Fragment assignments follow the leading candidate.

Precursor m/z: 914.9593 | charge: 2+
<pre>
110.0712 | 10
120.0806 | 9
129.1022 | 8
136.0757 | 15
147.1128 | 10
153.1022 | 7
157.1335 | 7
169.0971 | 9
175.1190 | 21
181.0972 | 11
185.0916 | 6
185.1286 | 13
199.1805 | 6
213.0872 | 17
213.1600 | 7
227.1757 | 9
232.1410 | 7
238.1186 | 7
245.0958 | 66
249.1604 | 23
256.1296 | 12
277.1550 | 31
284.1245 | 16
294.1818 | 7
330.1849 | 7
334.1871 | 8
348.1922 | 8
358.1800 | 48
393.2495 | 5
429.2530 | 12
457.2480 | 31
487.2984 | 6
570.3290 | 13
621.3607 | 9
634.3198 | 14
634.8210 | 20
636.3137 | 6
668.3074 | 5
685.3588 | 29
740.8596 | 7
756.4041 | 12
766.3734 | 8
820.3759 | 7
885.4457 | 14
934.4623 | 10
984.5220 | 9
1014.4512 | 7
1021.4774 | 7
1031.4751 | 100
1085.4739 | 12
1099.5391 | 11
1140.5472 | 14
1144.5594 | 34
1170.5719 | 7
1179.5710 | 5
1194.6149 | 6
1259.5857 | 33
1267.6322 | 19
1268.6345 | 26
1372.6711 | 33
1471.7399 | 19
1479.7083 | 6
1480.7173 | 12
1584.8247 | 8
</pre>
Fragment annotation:
175.1190,y1 +R
820.3759,y7
1031.4751,y9 +PN
1144.5594,y10 +I
1259.5857,y11 +D
1372.6711,y12 +L
1471.7399,y13 +V
1584.8247,y14 +I
245.0958,b2 +PM[Oxidation]
358.1800,b3 +I
457.2480,b4 +V
570.3290,b5 +L
685.3588,b6 +D
1014.4512,y9-NH3
181.0972,b2-CH4SO
294.1818,b3-CH4SO
393.2495,b4-CH4SO
621.3607,b6-CH4SO
330.1849,a3
429.2530,a4
213.1600,internal IV
Interpretation: PM[Oxidation]IVLDIPNSSNLEDR (confidence 0.98)
Monoisotopic mass: 1827.9037 Da
Mass error: +0.2 ppm
Intensity explained: 52%
Backbone bonds with an ion: 8 of 15
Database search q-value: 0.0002
Protein's organism: Dehalobacter restrictus
Measured neutral mass: 1827.904 Da

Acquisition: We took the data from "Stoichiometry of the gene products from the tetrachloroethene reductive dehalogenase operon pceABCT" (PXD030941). The sample was sourced from Dehalobacter restrictus. Digestion of the proteins employed trypsin. Spectra were recorded on Orbitrap Exploris 480 using HCD fragmentation.